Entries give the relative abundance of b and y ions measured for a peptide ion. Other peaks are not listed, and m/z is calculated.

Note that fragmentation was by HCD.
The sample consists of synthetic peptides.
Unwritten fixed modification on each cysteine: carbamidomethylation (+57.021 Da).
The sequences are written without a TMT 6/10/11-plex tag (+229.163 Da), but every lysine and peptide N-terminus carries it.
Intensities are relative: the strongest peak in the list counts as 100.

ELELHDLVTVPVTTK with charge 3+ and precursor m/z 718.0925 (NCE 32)
376.276:7 (y1+) | 387.750:10 (y5++) | 426.245:9 (b5++)
477.323:8 (y2+) | 483.758:85 (b6++) | 540.300:54 (b7++)
578.371:22 (y3+) | 589.835:24 (b8++) | 601.339:8 (b3+)
640.358:10 (b9++) | 677.440:6 (y4+) | 689.893:4 (b10++)
714.424:10 (b4+) | 774.492:100 (y5+) | 851.482:3 (b5+)
873.561:6 (y6+) | 966.509:3 (b6+) | 974.608:11 (y7+)
1073.677:2 (y8+) | 1079.593:2 (b7+) | 1178.662:2 (b8+)

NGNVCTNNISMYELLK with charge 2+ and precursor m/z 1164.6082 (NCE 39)
344.213:25 (b1+) | 376.276:100 (y1+) | 401.235:18 (b2+)
489.360:45 (y2+) | 515.278:67 (b3+) | 602.444:43 (y3+)
614.346:43 (b4+) | 731.486:15 (y4+) | 774.377:22 (b5+)
875.424:10 (b6+) | 894.550:21 (y5+) | 989.467:23 (b7+)
1025.590:9 (y6+) | 1103.510:35 (b8+) | 1112.622:34 (y7+)
1216.594:20 (b9+) | 1303.626:15 (b10+) | 1339.749:10 (y9+)

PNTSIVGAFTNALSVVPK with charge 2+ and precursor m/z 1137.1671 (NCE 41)
376.276:20 (y1+) | 441.266:11 (b2+) | 473.328:100 (y2+)
542.314:14 (b3+) | 572.397:11 (y3+) | 629.346:38 (b4+)
742.430:38 (b5+) | 758.497:3 (y5+) | 841.498:28 (b6+)
898.520:23 (b7+) | 969.557:30 (b8+) | 1116.625:9 (b9+)
1217.673:3 (b10+) | 1331.716:3 (b11+)

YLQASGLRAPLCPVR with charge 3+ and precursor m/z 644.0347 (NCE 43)
175.119:100 (y1+) | 274.187:3 (y2+) | 371.240:18 (y3+)
393.234:36 (b1+) | 506.318:33 (b2+) | 531.271:14 (y4+)
541.319:2 (y9++) | 559.830:16 (b8++) | 569.829:3 (y10++)
595.348:13 (b9++) | 613.345:4 (y11++) | 634.376:31 (b3+)
643.875:6 (b10++) | 644.355:55 (y5+) | 648.864:3 (y12++)
700.417:19 (b11++) | 705.413:16 (b4+) | 712.893:4 (y13++)
741.408:40 (y6+) | 769.435:6 (y14++) | 780.432:12 (b12++)
792.445:9 (b5+) | 812.445:23 (y7+) | 849.467:16 (b6+)
962.551:4 (b7+)

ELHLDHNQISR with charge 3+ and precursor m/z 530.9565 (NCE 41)
175.119:91 (y1+) | 262.151:17 (y2+) | 305.182:27 (b3++)
359.213:64 (b1+) | 375.235:12 (y3+) | 377.701:12 (y6++)
419.237:19 (b5++) | 472.297:100 (b2+) | 487.766:9 (b6++)
491.757:2 (y8++) | 503.294:25 (y4+) | 544.788:10 (b7++)
560.286:5 (y9++) | 608.817:3 (b8++) | 609.356:54 (b3+)
617.337:50 (y5+) | 722.440:9 (b4+) | 754.395:44 (y6+)
837.467:30 (b5+) | 869.422:25 (y7+) | 982.506:10 (y8+)
1119.565:2 (y9+)

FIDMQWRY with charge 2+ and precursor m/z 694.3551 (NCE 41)
182.081:10 (y1+) | 338.182:5 (y2+) | 377.239:32 (b1+)
490.323:13 (b2+) | 524.262:4 (y3+) | 605.350:100 (b3+)
652.320:4 (y4+) | 736.390:31 (b4+) | 783.361:54 (y5+)
864.449:27 (b5+) | 898.388:6 (y6+) | 1011.472:9 (y7+)

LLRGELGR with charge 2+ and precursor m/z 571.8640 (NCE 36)
175.119:100 (y1+) | 232.140:11 (y2+) | 343.254:40 (b1+)
345.224:92 (y3+) | 399.755:13 (b5++) | 400.741:9 (y7++)
456.338:14 (b2+) | 474.267:6 (y4+) | 531.289:40 (y5+)
612.439:15 (b3+) | 798.503:49 (b5+) | 800.474:12 (y7+)
911.588:7 (b6+) | 968.609:74 (b7+)

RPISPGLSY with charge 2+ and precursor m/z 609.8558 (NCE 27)
182.081:25 (y1+) | 269.113:53 (y2+) | 342.224:7 (b4++)
386.271:15 (b1+) | 419.261:16 (b6++) | 475.803:51 (b7++)
519.319:100 (b8++) | 536.271:33 (y5+) | 596.408:8 (b3+)
623.304:8 (y6+) | 683.440:22 (b4+) | 833.440:5 (y8+)
837.514:18 (b6+) | 950.598:40 (b7+) | 1037.630:12 (b8+)

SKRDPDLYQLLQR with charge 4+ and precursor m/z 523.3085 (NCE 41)
175.119:26 (y1+) | 277.525:7 (b3+++) | 303.178:10 (y2+)
315.868:40 (b4+++) | 317.202:1 (b1+) | 337.734:4 (b2++)
348.219:2 (b5+++) | 386.561:100 (b6+++) | 415.784:2 (b3++)
416.262:22 (y3+) | 424.255:9 (b7+++) | 473.298:15 (b4++)
478.610:10 (b8+++) | 521.296:19 (b9+++) | 521.824:2 (b5++)
529.346:27 (y4+) | 558.991:2 (b10+++) | 579.338:41 (b6++)
635.880:11 (b7++) | 639.372:6 (b12+++) | 657.404:21 (y5+)
717.411:15 (b8++) | 781.441:14 (b9++) | 820.468:11 (y6+)
837.983:2 (b10++) | 933.552:24 (y7+) | 1048.579:1 (y8+)
1145.631:10 (y9+)

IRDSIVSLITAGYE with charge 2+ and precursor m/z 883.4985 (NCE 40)
148.060:18 (y1+) | 311.124:22 (y2+) | 343.254:5 (b1+)
368.145:4 (y3+) | 499.355:5 (b2+) | 500.803:100 (b7++)
557.345:87 (b8++) | 613.887:34 (b9++) | 614.382:19 (b3+)
664.411:16 (b10++) | 701.414:4 (b4+) | 728.440:6 (b12++)
814.498:10 (b5+) | 913.567:11 (b6+) | 1000.599:30 (b7+)
1113.683:30 (b8+) | 1226.767:5 (b9+) | 1455.873:4 (b12+)

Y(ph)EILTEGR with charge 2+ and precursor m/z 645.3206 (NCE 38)
175.119:43 (y1+) | 232.140:100 (y2+) | 361.183:14 (y3+)
462.231:27 (y4+) | 473.200:17 (b1+) | 575.315:14 (y5+)
602.242:45 (b2+) | 688.399:16 (y6+) | 715.327:59 (b3+)
817.441:10 (y7+) | 828.411:47 (b4+) | 929.458:12 (b5+)
1058.501:17 (b6+) | 1115.522:15 (b7+)